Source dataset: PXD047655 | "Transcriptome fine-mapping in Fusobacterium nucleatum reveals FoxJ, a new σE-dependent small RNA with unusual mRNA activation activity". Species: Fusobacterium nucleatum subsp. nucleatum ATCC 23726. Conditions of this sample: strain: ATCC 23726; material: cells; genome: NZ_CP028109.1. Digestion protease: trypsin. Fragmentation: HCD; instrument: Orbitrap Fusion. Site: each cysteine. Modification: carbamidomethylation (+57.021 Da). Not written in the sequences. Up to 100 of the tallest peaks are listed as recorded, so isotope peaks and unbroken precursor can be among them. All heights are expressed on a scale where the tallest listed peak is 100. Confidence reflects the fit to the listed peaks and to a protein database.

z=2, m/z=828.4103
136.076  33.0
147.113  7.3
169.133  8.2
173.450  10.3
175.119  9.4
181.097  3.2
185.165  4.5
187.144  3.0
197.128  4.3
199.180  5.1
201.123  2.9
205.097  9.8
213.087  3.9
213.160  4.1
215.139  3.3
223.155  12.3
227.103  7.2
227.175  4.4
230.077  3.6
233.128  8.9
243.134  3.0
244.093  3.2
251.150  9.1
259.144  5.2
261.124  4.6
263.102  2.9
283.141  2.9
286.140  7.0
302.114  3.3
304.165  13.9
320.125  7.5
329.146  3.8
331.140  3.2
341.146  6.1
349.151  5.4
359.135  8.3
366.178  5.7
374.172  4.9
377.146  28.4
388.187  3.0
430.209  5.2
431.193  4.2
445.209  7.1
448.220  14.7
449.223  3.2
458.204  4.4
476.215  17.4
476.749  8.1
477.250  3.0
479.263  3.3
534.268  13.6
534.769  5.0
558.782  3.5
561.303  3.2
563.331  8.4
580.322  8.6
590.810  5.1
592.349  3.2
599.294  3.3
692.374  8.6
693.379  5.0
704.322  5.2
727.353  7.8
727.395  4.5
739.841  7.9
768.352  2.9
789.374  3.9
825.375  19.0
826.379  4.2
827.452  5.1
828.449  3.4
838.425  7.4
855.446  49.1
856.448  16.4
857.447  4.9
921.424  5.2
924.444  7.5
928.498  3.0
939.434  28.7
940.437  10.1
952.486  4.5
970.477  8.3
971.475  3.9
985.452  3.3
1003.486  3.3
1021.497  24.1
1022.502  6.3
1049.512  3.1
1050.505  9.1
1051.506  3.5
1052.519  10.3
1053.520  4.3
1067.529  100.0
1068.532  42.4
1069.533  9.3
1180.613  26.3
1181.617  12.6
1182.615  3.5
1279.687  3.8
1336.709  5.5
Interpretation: GDFGVLPDQFGYGRK (98%)
Modified residues: none
Molecular formula: C76H110N20O22
Calculated monoisotopic mass: 1654.8104 Da
Explained intensity: 58%
Bonds covered: 9 of 14
Species: Fusobacterium nucleatum
Peaks accounted for:
147.11	y1+ +K
580.32	y5+
727.40	y6+ +F
855.45	y7+ +Q
970.48	y8+ +D
1067.53	y9+ +P
534.27	y9++
1180.61	y10+ +L
590.81	y10++
1279.69	y11+ +V
1336.71	y12+ +G
320.13	b3+ +GDF
377.15	b4+ +G
476.22	b5+ +V
838.43	y7-NH3+
1049.51	y9-H2O+
1050.51	y9-NH3+
302.11	b3-H2O+
359.14	b4-H2O+
458.20	b5-H2O+
349.15	a4+
448.22	a5+
185.17	internal VL-CO
205.10	internal FG
213.09	internal PD
213.16	internal VL
244.09	internal DQ
263.10	internal DF
304.17	internal FGV
341.15	internal PDQ
136.08	imm. Y
449.22	a5+ 13C
534.77	y9++ 13C
856.45	y7+ 13C
857.45	y7+ 13C2
971.48	y8+ 13C
1051.51	y9-NH3+ 13C
1068.53	y9+ 13C
1069.53	y9+ 13C2
1181.62	y10+ 13C
1182.62	y10+ 13C2